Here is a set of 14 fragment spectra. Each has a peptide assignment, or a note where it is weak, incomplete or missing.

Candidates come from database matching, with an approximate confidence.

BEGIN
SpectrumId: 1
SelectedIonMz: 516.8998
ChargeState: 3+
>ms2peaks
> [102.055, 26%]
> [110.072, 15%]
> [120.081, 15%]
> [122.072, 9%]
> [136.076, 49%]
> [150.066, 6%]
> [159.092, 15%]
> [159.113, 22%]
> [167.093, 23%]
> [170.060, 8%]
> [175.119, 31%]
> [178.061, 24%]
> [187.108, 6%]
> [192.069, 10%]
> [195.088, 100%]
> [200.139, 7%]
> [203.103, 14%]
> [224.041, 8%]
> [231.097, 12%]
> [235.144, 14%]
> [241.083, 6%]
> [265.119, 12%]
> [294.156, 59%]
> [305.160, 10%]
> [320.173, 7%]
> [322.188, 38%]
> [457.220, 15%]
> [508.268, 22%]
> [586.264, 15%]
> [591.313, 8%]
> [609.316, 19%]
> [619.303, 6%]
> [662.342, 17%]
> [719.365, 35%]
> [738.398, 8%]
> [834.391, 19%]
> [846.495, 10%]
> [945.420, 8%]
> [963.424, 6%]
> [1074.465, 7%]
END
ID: GHVYEEDGAT[Dehydrated]WFR (0.85) / something else (0.15)
Elemental formula: C71H93N19O21
Error: -1.1 ppm
Explained intensity: 71%
Organism: Bacillus subtilis
Measured neutral mass: 1547.678 Da
Assignments: b2 at 195.09; b3 at 294.16; immonium Y at 136.08; y2 at 322.19; y6 at 719.37; y1 at 175.12; immonium E at 102.06; a2 at 167.09; y3 at 508.27; y7 at 834.39; y5 at 662.34; immonium W at 159.09; immonium H at 110.07; immonium F at 120.08; b5 at 586.26; b4 at 457.22; y2-NH3 at 305.16; y8-H2O at 945.42; y9-H2O at 1074.47; y8 at 963.42

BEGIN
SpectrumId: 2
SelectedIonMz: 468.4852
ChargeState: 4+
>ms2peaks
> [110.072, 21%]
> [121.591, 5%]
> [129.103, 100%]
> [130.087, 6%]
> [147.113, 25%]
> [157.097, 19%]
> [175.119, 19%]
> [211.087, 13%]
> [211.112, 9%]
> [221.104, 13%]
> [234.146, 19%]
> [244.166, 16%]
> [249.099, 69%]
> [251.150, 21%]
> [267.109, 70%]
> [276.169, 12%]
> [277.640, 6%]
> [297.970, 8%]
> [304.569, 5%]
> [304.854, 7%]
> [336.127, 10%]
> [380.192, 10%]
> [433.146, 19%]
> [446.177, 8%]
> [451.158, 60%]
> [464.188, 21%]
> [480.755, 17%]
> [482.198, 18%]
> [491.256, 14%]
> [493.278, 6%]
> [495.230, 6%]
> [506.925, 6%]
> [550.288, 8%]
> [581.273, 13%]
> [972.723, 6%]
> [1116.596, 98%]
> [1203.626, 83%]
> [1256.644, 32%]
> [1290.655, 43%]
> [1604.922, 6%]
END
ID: EHTNVSSPQ[+0.9840]KRGVC[+71.0371]TR (0.85) / something else (0.15)
Organism: Bacillus subtilis
Measured neutral mass: 1869.912 Da
Assignments: int. GV-CO at 129.10; y9 at 1116.60; y10 at 1203.63; b2 at 267.11; b2-H2O at 249.10; y11 at 1290.66; b4-H2O at 464.19; immonium H at 110.07; y1 at 175.12; int. GV at 157.10; b4 at 482.20; b5 at 581.27; y2 at 276.17; y9-NH3(2+) at 550.29

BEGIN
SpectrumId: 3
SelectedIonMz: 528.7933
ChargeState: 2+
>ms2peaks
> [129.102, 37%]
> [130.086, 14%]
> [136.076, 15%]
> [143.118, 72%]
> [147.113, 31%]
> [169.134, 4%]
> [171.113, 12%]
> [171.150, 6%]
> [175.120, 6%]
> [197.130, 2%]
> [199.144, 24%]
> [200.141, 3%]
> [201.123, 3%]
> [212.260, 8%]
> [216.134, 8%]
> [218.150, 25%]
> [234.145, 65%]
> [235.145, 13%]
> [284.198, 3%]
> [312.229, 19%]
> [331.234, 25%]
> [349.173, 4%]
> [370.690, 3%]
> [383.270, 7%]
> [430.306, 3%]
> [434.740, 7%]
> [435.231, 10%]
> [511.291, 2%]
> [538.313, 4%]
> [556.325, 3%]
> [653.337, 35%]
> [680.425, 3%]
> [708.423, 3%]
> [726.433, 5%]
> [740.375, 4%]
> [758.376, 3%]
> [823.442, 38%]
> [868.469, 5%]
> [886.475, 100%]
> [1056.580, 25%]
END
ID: GLPVRGQN[Deamidated]SK (0.75) / something else (0.25)
Measured neutral mass: 1055.572 Da
Assignments: y8 at 886.48; a2 at 143.12; y2 at 234.15; b8 at 823.44; y1-H2O at 129.10; int. PVRGQN[Deamidated] at 653.34; y1 at 147.11; parent at 1056.58; y1-NH3 at 130.09; b2 at 171.11; y8-NH3(2+) at 435.23; y2-H2O at 216.13; y8-H2O(2+) at 434.74; y8-H2O at 868.47; int. PV-CO at 169.13; y3 at 349.17; int. PVRGQ at 538.31; a7 at 680.43; b7 at 708.42; int. PV at 197.13

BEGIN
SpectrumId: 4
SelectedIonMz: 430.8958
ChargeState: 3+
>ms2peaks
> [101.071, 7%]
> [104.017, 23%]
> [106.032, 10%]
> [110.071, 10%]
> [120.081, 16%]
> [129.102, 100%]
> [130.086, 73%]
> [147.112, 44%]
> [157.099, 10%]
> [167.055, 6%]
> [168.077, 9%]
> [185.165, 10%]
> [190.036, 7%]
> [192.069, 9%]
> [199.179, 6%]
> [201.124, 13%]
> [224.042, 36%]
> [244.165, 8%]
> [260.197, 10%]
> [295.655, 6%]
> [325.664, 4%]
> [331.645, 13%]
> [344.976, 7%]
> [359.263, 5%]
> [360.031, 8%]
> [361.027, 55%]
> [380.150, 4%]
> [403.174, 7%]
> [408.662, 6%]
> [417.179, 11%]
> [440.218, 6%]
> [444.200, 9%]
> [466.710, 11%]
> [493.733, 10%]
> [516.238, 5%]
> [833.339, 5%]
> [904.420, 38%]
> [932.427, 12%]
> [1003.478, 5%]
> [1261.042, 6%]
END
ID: QGILPDNGVVLK + a calcium ion in place of two protons (+37.947 Da) (site open) (0.40) / something else (0.60)
Measured neutral mass: 1289.666 Da
Assignments: y1-H2O at 129.10; y1-NH3 at 130.09; y1 at 147.11; a9 at 904.42; b9 at 932.43; y2 at 260.20; b2-H2O at 168.08; a1 at 101.07; y8(2+) at 440.22; y3 at 359.26; b8 at 833.34

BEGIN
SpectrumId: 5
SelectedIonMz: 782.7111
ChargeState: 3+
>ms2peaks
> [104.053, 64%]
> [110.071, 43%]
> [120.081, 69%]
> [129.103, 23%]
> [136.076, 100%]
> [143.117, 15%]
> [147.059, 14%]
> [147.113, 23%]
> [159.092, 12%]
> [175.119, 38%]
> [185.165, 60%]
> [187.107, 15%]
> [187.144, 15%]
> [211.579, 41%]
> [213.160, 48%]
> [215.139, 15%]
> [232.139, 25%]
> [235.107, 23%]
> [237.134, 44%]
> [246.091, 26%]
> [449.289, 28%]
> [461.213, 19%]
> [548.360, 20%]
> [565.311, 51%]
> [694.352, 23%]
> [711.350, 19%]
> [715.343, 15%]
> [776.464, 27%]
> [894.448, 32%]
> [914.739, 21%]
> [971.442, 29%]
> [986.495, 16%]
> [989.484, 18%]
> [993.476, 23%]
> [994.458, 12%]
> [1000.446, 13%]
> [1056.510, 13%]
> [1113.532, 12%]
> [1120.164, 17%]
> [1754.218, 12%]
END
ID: MNEEM[Oxidation]EQIIFQIILHGGN[Deamidated]GR (0.60) / something else (0.40)
Measured neutral mass: 2345.111 Da
Assignments: immonium F at 120.08; immonium M at 104.05; immonium H at 110.07; y1 at 175.12; b2 at 246.09; y2 at 232.14; y5 at 461.21; y7 at 711.35; y17(2+) at 986.50

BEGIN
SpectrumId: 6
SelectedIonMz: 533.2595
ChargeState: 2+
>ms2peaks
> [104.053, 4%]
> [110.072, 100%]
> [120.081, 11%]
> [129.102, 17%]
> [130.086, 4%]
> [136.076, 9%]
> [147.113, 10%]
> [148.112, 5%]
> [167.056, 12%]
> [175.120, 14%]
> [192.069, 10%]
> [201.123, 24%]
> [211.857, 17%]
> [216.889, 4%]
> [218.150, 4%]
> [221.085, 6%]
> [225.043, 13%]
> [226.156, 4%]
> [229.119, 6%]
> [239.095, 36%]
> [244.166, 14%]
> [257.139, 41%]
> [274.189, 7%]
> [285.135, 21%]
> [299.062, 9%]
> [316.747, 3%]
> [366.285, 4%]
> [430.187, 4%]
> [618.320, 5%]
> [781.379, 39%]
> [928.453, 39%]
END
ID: no confident match
Measured neutral mass: 1064.504 Da

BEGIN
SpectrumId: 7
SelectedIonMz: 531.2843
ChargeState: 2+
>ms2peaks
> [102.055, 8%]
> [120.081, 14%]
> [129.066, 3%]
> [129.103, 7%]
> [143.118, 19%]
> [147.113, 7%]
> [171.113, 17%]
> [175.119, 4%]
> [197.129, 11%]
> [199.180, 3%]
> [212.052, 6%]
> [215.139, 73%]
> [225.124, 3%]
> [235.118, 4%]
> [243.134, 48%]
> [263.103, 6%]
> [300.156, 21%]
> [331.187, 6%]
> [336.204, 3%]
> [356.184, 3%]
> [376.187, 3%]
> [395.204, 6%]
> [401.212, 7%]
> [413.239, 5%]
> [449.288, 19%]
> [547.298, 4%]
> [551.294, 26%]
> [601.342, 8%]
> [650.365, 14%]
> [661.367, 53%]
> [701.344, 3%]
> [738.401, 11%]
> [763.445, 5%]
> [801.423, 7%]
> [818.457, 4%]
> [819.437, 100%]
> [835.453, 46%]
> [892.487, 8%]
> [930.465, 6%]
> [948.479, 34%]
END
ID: IEGTPDLFR[Methyl] (0.40) / IEGTPD[Methyl]LFR (0.15) / something else (0.45)
Localization is not certain.
Measured neutral mass: 1060.554 Da
Assignments, taking the likeliest candidate: y7 at 819.44; a2 at 215.14; y5 at 661.37; b2 at 243.13; y8 at 948.48; b3 at 300.16; y3 at 449.29; immonium F at 120.08; immonium E at 102.06; y7-H2O at 801.42; y8-H2O at 930.47; y5(2+) at 331.19; y2 at 336.20; b2-H2O at 225.12; int. DLF at 376.19

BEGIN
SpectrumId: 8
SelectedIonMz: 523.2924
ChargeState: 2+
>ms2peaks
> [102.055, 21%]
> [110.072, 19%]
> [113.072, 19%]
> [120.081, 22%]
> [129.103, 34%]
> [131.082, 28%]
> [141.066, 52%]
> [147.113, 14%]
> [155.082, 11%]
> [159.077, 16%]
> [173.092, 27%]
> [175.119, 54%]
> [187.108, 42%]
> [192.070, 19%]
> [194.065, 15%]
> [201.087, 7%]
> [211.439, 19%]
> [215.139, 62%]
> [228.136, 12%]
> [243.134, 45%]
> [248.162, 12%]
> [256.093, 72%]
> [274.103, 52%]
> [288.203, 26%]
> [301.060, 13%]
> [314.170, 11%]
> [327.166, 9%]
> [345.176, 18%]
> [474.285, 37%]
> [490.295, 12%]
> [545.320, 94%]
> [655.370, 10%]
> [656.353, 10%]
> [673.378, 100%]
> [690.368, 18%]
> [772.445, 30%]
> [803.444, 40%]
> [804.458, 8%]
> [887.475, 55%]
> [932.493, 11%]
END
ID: IELGE[Methyl]IETK (0.70) / IELGEIE[Methyl]TK (0.15)
Localization is not certain.
Organism: Bacillus subtilis
Measured neutral mass: 1044.570 Da
Assignments, taking the likeliest candidate: a2 at 215.14; b2 at 243.13; y7 at 803.44; y1-H2O at 129.10; immonium E at 102.06; y6 at 690.37; y1 at 147.11; y4 at 490.30; y2 at 248.16; y8 at 932.49

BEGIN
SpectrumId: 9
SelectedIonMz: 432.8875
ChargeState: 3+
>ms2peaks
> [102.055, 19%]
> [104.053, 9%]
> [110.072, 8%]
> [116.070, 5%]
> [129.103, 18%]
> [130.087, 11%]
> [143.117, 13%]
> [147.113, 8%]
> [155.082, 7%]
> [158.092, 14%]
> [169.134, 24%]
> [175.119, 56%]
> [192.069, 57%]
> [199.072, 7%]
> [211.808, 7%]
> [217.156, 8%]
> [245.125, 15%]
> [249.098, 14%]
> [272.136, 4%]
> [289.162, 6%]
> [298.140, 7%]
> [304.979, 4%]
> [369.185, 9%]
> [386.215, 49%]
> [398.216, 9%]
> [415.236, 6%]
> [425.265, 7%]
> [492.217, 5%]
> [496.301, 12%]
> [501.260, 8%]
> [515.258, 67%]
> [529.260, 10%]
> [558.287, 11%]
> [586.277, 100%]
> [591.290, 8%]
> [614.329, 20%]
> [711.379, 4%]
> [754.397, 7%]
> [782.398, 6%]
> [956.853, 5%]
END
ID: none found
Measured neutral mass: 1295.641 Da

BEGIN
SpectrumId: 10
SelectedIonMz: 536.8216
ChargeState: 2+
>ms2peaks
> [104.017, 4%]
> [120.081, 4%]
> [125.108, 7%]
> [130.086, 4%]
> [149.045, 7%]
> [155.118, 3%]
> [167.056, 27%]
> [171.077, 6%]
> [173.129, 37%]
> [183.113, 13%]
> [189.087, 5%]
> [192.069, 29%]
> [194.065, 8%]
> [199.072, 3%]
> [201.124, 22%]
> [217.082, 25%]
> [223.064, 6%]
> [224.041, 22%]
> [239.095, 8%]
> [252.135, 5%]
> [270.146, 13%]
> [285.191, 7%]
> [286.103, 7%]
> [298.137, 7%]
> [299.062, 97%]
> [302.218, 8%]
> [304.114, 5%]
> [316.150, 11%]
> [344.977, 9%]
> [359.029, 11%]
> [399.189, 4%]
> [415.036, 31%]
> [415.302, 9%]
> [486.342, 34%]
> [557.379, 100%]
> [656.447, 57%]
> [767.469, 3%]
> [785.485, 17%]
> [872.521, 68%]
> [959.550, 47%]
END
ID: LSSEVAAILR[Methyl] (0.90)
Elemental formula: C47H85N13O15
Error: -0.2 ppm
Explained intensity: 63%
Organism: Bacillus subtilis
Measured neutral mass: 1071.629 Da
Assignments: y5 at 557.38; y8 at 872.52; y6 at 656.45; y9 at 959.55; a2 at 173.13; y4 at 486.34; int. SE at 217.08; b2 at 201.12; y7 at 785.49; b3-H2O at 270.15; b2-H2O at 183.11; int. SEV at 316.15; y3 at 415.30; y2 at 302.22; int. SSE-H2O at 286.10; y2-NH3 at 285.19; int. SSE at 304.11; int. SE-CO at 189.09; b4-H2O at 399.19; int. SE-H2O at 199.07; y7-H2O at 767.47

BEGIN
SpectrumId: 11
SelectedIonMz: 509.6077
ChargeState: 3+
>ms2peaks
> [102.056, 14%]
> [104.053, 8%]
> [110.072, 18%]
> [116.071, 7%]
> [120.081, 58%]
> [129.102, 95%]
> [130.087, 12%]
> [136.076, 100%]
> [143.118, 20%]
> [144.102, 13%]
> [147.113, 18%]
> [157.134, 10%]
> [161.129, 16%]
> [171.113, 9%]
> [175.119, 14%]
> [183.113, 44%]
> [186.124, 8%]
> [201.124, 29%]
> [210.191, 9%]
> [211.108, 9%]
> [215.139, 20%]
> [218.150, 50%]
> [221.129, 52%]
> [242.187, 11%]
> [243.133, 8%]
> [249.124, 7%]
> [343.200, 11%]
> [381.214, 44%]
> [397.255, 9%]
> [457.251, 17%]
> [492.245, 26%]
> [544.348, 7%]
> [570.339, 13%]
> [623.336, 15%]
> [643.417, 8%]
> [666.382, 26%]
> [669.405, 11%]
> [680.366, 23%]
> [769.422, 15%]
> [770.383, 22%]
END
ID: unassigned
Measured neutral mass: 1525.801 Da

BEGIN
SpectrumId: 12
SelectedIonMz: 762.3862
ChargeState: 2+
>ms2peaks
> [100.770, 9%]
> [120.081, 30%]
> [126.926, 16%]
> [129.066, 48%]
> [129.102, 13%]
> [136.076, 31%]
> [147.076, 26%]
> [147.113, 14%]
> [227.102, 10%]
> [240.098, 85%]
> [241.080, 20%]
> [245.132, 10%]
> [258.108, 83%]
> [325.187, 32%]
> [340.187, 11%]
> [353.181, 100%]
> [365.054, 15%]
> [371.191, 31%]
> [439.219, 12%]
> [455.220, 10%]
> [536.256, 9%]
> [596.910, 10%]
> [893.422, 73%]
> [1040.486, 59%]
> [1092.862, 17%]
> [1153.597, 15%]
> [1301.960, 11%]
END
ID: none found
Measured neutral mass: 1522.758 Da

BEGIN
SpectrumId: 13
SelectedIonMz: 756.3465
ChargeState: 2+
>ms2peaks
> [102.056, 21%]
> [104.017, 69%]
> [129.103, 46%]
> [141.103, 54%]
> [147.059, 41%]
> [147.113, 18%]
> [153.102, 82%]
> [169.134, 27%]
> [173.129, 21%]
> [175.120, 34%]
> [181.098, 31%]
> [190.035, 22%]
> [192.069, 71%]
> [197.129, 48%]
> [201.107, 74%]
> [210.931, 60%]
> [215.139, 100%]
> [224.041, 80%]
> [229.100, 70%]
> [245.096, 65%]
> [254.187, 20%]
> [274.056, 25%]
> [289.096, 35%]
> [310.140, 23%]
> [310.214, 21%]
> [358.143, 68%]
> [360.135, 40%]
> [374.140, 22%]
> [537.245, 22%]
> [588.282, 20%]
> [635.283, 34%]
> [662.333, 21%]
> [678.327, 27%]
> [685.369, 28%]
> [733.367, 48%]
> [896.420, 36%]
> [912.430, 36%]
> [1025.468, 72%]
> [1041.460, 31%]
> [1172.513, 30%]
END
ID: ELPM[Oxidation]EYAVE[Methyl]MNR (0.80) / something else (0.20)
Measured neutral mass: 1510.678 Da
Assignments: a2 at 215.14; y8 at 1025.47; y6 at 733.37; y7 at 896.42; y10(2+) at 635.28; y1 at 175.12; y9 at 1172.51; int. PM[Oxidation]E at 374.14; a1 at 102.06; y5 at 662.33

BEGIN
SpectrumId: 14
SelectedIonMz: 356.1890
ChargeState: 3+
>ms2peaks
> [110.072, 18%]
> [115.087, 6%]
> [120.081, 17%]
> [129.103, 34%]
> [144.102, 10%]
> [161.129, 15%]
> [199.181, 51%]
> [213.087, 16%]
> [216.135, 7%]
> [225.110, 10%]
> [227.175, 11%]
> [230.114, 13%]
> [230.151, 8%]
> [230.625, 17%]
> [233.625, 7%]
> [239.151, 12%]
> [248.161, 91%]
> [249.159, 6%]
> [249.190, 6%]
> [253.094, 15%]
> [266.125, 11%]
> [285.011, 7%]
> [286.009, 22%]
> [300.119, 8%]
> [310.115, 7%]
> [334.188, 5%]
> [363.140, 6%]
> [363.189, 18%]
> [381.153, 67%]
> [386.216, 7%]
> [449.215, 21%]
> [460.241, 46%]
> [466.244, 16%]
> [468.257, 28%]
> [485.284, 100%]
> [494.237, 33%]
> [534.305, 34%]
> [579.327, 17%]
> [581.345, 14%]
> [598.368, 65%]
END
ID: no reliable match
Measured neutral mass: 1065.545 Da

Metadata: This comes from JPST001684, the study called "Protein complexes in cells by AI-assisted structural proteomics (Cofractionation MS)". Source species: Bacillus subtilis subsp. subtilis str. 168. Digested with trypsin. Acquisition instrument: Q Exactive.